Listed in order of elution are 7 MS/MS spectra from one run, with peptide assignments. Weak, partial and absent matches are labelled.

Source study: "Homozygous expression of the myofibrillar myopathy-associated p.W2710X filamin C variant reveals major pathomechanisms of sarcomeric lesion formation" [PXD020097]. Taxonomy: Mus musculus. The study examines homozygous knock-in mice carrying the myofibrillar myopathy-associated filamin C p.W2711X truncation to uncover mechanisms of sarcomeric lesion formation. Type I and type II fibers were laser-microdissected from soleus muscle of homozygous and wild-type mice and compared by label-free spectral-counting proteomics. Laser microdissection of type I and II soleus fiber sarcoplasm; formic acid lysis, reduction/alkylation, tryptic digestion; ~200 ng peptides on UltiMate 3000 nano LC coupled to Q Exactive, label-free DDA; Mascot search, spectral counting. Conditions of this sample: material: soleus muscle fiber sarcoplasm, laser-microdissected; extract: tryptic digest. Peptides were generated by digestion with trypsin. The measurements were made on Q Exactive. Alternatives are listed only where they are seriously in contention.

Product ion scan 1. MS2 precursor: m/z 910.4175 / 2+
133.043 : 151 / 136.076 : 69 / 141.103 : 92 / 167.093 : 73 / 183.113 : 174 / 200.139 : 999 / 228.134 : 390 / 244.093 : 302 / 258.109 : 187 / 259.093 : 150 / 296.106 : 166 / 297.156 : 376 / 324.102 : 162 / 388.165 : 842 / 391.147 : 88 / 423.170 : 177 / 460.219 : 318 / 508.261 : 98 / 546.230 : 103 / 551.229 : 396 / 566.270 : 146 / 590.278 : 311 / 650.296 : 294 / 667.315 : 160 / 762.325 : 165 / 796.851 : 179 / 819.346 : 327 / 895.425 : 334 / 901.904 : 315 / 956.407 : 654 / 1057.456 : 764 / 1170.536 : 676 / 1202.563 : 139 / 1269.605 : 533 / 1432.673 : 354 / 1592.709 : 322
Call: NIC[+57.0215]YVITH[+57.0215]GDAKDQE - 50%; else NIC[+57.0215]YVITHGD[+57.0215]AKDQE - 25%
Positional isomers that this scan does not fully resolve.
Ion assignments under the best match:
m/z 200.139: a2
m/z 388.165: b3
m/z 1057.456: y9
m/z 1170.536: y10
m/z 956.407: y8
m/z 1269.605: y11
m/z 551.229: b4
m/z 228.134: b2
m/z 1432.673: y12
m/z 1592.709: y13
m/z 901.904: prec-17(2+)
m/z 590.278: y5
m/z 244.093: int. DQ
m/z 650.296: b5
m/z 258.109: y2-18
m/z 796.851: y13(2+)
m/z 423.170: int. C[+57.0215]YV
m/z 296.106: int. C[+57.0215]Y-28
m/z 762.325: y7
m/z 324.102: int. C[+57.0215]Y
m/z 133.043: C(cam) immonium
m/z 259.093: y2-17
m/z 391.147: y3
m/z 136.076: Y immonium

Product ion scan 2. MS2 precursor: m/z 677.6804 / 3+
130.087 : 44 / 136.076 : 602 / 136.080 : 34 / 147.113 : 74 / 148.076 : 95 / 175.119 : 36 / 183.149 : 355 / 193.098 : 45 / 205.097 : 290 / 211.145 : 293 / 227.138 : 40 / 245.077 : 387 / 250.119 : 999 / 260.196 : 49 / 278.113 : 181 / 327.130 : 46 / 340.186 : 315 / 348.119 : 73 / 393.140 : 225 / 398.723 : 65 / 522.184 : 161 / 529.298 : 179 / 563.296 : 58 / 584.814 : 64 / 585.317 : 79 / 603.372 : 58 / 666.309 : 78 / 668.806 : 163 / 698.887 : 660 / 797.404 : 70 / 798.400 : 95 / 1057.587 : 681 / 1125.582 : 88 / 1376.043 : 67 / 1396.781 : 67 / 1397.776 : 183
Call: [+57.0215]-GYDEIPLEPNDKTEILK - 70%
Ion assignments:
m/z 250.119: a2
m/z 1057.587: y9
m/z 698.887: y12(2+)
m/z 136.076: Y immonium
m/z 245.077: int. DE
m/z 183.149: int. IP-28
m/z 340.186: int. EIP
m/z 211.145: int. IP
m/z 393.140: b3
m/z 278.113: b2
m/z 529.298: y9(2+)
m/z 522.184: b4
m/z 585.317: y15(3+)
m/z 666.309: int. PLEPND
m/z 147.113: y1
m/z 1396.781: y12
m/z 584.814: y10-18(2+)
m/z 603.372: y5
m/z 260.196: y2
m/z 327.130: int. PND
m/z 130.087: y1-17

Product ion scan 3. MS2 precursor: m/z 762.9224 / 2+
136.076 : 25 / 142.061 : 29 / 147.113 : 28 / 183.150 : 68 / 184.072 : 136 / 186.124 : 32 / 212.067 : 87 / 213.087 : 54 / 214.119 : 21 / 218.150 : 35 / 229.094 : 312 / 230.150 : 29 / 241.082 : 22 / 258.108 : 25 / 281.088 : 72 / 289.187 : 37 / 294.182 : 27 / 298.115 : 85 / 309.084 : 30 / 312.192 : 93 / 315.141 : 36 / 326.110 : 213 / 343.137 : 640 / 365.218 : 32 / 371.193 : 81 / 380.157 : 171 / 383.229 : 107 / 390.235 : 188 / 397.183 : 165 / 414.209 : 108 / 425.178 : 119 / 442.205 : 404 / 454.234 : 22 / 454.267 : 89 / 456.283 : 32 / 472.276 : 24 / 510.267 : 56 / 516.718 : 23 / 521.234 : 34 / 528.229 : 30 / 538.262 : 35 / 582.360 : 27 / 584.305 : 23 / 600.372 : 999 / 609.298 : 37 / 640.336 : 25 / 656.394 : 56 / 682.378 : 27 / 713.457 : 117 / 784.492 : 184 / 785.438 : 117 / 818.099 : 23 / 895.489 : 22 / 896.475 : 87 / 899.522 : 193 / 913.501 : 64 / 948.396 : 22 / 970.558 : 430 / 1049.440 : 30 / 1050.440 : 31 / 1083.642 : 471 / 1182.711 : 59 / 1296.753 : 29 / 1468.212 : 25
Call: [+57.0215]-GNNVLADAIPITAAK - 55%
Ion assignments:
m/z 600.372: y6
m/z 343.137: b3
m/z 1083.642: y11
m/z 970.558: y10
m/z 442.205: b4
m/z 229.094: b2
m/z 326.110: b3-17
m/z 899.522: y9
m/z 390.235: y4
m/z 784.492: y8
m/z 425.178: b4-17
m/z 713.457: y7
m/z 414.209: a4
m/z 383.229: int. PITA
m/z 312.192: int. PIT
m/z 454.267: int. PITAA
m/z 212.067: b2-17
m/z 371.193: int. LADA
m/z 1182.711: y12
m/z 289.187: y3
m/z 609.298: b6-17
m/z 315.141: a3
m/z 218.150: y2
m/z 538.262: b5-17
m/z 186.124: int. NV-28
m/z 1296.753: y13
m/z 147.113: y1
m/z 294.182: int. PIT-18
m/z 582.360: y6-18
m/z 258.108: int. ADA
m/z 214.119: int. NV

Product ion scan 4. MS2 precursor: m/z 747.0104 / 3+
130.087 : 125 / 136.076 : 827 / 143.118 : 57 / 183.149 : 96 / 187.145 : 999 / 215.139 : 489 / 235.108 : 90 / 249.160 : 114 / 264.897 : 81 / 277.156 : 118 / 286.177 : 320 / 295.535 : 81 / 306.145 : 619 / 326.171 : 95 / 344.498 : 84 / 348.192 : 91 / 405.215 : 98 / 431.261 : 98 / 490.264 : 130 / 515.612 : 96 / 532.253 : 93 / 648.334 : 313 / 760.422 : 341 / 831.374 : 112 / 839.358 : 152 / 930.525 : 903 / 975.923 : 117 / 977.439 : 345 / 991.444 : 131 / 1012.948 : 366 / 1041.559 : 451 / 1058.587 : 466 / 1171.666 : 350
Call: TLAYLFSGAQTAEAEASSGGAAK + a calcium ion in place of two protons (+37.947 Da) (site open) - 40%
Ion assignments:
m/z 187.145: a2
m/z 136.076: Y immonium
m/z 215.139: b2
m/z 1012.948: y21(2+)
m/z 977.439: y20(2+)
m/z 286.177: b3
m/z 648.334: y8
m/z 839.358: y18(2+)
m/z 490.264: y6
m/z 130.087: y1-17
m/z 277.156: int. YL
m/z 249.160: int. YL-28
m/z 405.215: int. LFSG
m/z 348.192: int. LAY
m/z 235.108: int. AY

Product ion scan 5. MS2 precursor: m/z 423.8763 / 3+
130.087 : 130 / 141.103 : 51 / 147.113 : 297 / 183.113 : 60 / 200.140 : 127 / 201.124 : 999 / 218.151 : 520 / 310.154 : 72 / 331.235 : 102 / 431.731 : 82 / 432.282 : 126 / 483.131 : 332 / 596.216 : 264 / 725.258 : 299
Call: DIDDLELTLAK, carrying an aluminium ion in place of three protons (+23.958 Da) at an undetermined site - 90%
Ion assignments:
m/z 201.124: y2-17
m/z 218.151: y2
m/z 483.131: b4
m/z 725.258: b6
m/z 147.113: y1
m/z 596.216: b5
m/z 130.087: y1-17
m/z 200.140: y2-18
m/z 432.282: y4
m/z 331.235: y3

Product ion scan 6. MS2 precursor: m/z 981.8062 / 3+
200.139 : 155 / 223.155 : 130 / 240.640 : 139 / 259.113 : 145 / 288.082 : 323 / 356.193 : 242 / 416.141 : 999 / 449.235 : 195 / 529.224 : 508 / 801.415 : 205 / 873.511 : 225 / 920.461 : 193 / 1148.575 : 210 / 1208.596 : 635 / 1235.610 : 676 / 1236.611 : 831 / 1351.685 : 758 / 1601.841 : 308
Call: [+57.0215]-DDQILEENDNVHISFEDSVATLQVR - 40%
Ion assignments:
m/z 416.141: b3
m/z 1351.685: y12
m/z 529.224: b4
m/z 288.082: b2
m/z 1601.841: y14
m/z 873.511: y8
m/z 801.415: y14(2+)

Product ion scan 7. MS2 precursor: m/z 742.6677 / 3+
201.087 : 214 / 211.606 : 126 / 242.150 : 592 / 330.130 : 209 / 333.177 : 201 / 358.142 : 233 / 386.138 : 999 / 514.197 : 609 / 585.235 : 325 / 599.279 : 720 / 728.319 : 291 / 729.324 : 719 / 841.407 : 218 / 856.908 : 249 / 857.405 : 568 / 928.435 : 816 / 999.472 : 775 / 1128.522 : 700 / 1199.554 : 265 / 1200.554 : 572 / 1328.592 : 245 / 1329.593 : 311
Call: C[+39.9949]ELQAALEEAEASLEHEEGK - 35%; else C[+39.9949]EIQAALEEAEASLEHEEGK - 35%
Leucine and isoleucine cannot be told apart here.
Ion assignments under the best match:
m/z 386.138: b3
m/z 928.435: y8
m/z 999.472: y9
m/z 599.279: y5
m/z 729.324: y13(2+)
m/z 1128.522: y10
m/z 514.197: b4
m/z 242.150: int. LQ
m/z 585.235: b5
m/z 1329.593: y12 M+1
m/z 728.319: y6
m/z 1199.554: y11
m/z 856.908: y16(2+)
m/z 1328.592: y12
m/z 358.142: a3
m/z 841.407: y7
m/z 201.087: int. EA
m/z 330.130: int. EEA
m/z 333.177: y3